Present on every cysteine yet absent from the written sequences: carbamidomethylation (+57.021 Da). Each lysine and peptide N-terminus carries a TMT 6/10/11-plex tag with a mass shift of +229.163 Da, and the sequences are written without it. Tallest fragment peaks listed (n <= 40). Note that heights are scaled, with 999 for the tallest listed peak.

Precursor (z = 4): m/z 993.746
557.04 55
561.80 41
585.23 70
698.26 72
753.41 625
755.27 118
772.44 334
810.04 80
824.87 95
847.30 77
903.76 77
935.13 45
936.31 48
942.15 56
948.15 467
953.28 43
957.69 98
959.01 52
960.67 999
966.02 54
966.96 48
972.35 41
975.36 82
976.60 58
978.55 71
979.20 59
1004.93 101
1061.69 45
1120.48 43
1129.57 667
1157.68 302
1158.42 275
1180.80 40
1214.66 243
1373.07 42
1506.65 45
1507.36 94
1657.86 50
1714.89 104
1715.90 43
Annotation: 561.80 is y7^2 | 824.87 is y12^2 | 1129.57 is y19^2 | 753.41 is y19^3 | 1157.68 is y20^2 +G | 1214.66 is y21^2 +L | 1373.07 is y24^2 +P(ox)GF | 948.15 is y25^3 +P | 1506.65 is y27^2 +P(ox)G | 1004.93 is y27^3 | 1061.69 is y29^3 +GL | 960.67 is b8 | 1657.86 is b15 | 1714.89 is b16 +G | 1120.48 is y19-H2O^2 | 772.44 is y20^3 or b6-H2O | 1715.90 is b16 13C
Likeliest peptide: GFP(ox)GDAGLP(ox)GPP(ox)GFLGP(ox)P(ox)GPAGTP(ox)GQIDCDTDVKR
Probability: 15%
Other candidates: GFP(ox)GDAGLP(ox)GPP(ox)GFLGPP(ox)GP(ox)AGTP(ox)GQIDCDTDVKR (prob. 15%)
Measured neutral mass: 3970.955 Da

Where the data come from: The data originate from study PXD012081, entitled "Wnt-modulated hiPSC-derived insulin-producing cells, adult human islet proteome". The sample derives from Homo sapiens. Experimental condition: run type: fraction series; material: hiPSC-derived pancreatic endocrine cells and adult pancreatic islets (mixed in TMT pool); extract: basic pH reversed-phase peptide fraction. Digestion: trypsin. Spectra from Orbitrap Fusion, fragmentation method CID. The fragment scans are low resolution (about ±0.5 m/z).